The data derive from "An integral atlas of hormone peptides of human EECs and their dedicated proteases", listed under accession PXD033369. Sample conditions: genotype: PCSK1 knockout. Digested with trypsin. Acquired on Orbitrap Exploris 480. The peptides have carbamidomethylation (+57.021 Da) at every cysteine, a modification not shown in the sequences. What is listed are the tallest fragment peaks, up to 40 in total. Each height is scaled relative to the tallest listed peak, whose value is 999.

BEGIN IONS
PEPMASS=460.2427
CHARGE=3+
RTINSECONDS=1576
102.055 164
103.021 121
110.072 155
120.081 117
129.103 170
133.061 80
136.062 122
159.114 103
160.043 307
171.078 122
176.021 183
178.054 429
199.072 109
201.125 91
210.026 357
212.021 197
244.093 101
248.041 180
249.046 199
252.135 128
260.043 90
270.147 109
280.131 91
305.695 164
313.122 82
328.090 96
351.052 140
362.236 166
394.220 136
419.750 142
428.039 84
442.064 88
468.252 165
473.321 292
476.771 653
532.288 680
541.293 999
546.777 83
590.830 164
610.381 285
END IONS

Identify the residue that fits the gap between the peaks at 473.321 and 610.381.
The peaks are 137.060 apart, matching histidine (H) with residue mass 137.059.

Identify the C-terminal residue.
Lysine, K.

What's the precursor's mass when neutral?
1377.706 Da. Working: subtract the proton mass 1.00728 from the m/z, then multiply by 3.

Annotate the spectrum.
102.055 [imm. E]; 110.072 [imm. H]; 129.103 [y1-H2O]; 171.078 [a2]; 199.072 [b2]; 244.093 [internal EN]; 270.147 [a3]; 280.131 [b3-H2O]; 305.695 [y5++]; 362.236 [y6++]; 394.220 [y10+++]; 419.750 [y7++]; 473.321 [y4]; 476.771 [y8++]; 532.288 [y9-H2O++]; 541.293 [y9++]; 590.830 [y10++]; 610.381 [y5]

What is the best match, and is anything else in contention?
[Gln->pyro-Glu]-QSVENDIHGLRK
Certainty: 99%